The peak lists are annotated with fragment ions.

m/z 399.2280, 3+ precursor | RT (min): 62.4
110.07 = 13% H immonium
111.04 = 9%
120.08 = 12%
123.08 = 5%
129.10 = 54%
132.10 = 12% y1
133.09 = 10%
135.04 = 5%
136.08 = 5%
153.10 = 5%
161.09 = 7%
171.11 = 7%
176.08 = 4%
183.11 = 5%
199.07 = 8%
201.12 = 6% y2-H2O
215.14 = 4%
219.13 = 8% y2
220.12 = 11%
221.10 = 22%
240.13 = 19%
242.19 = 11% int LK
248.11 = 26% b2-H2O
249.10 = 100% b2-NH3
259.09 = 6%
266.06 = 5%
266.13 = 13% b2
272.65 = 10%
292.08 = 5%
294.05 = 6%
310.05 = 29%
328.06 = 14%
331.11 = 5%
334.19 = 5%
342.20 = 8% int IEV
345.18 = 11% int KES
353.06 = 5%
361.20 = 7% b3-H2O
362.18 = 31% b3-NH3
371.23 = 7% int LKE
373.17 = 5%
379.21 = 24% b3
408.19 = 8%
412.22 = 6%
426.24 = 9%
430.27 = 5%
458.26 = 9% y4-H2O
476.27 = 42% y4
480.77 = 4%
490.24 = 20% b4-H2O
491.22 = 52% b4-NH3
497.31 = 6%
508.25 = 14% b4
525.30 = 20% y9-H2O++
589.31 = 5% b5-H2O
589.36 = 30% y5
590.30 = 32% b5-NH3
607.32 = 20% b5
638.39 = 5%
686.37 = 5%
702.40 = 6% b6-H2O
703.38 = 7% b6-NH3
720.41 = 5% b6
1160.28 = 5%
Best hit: QHIEVLKESL (99%)
Mods: none
Theoretical neutral mass: 1194.6608 Da
Cleavages seen: 7 of 9
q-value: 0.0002
Neutral mass: 1194.662 Da
Residues whose order the peaks leave open: Q1-H2, K7-E8

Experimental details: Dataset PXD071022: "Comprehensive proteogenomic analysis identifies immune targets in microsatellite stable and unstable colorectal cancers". The biological source of the sample is Homo sapiens. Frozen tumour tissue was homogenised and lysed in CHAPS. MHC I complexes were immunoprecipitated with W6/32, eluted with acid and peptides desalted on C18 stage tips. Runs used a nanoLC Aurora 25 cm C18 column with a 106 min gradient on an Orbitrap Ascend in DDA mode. The sample: material: primary tumor tissue (colon); clinical group: colorectal adenocarcinoma; extract: HLA class I peptides (W6/32 immunoprecipitation). Measurement was carried out with no protease digestion. Instrument for these spectra: Orbitrap Ascend.